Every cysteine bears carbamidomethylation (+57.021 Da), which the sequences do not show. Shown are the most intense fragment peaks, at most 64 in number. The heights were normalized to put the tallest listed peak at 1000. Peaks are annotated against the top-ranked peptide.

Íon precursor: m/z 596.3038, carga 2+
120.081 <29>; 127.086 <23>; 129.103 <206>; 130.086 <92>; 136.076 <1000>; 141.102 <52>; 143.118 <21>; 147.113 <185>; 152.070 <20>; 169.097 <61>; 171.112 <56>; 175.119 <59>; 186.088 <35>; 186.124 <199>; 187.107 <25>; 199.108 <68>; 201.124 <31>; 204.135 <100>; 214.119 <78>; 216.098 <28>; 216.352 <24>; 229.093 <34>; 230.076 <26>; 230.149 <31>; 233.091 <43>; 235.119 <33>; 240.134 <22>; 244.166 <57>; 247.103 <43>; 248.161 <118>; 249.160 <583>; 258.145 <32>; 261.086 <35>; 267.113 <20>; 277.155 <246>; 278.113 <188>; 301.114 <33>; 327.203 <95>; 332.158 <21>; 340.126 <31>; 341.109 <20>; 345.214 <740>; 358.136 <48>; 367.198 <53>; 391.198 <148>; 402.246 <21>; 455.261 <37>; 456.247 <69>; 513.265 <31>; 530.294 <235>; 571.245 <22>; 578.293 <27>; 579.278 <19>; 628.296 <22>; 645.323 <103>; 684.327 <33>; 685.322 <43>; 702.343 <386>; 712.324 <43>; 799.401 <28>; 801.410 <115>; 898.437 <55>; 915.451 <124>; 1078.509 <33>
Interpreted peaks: 147.113 [y_1], 248.161 [y_2], 345.214 [y_3], 530.294 [y_5], 645.323 [y_6], 702.343 [y_7], 801.410 [y_8], 915.451 [y_9], 1078.509 [y_10], 277.155 [b_2], 391.198 [b_3], 129.103 [y_1-H2O], 130.086 [y_1-NH3], 230.149 [y_2-H2O], 327.203 [y_3-H2O], 455.261 [y_4-H2O], 456.247 [y_4-NH3], 513.265 [y_5-NH3], 628.296 [y_6-NH3], 684.327 [y_7-H2O], 685.322 [y_7-NH3], 249.160 [a_2], 171.112 [int. PT-CO], 186.088 [int. GQ], 186.124 [int. NV-CO], 199.108 [int. PT], 214.119 [int. NV], 230.076 [int. GN[Deamidated]G], 278.113 [int. YN], 301.114 [int. N[Deamidated]GQ], 358.136 [int. GN[Deamidated]GQ], 136.076 [immonium Y]
Best candidate: IYNVGN[Deamidated]GQPTK (prob. 0.99)
Mods: deamidation on N6
Chemical formula: C52H82N14O18
Precursor error: -0.1 ppm
Explained intensity: 83%
Cleavages seen: 9 of 10
Neutral mass: 1190.593 Da
Residues the ladder does not order: G7-Q8

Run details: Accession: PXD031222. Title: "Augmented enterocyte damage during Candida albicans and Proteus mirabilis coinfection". Species listed for the study: Candida albicans and Proteus mirabilis HI4320. Recorded for this sample: strain: HI4320; medium: KBM cell culture medium; treatment: none (unconditioned medium); time: 5 h. Proteolytic enzyme: trypsin. Instrument: Q Exactive HF.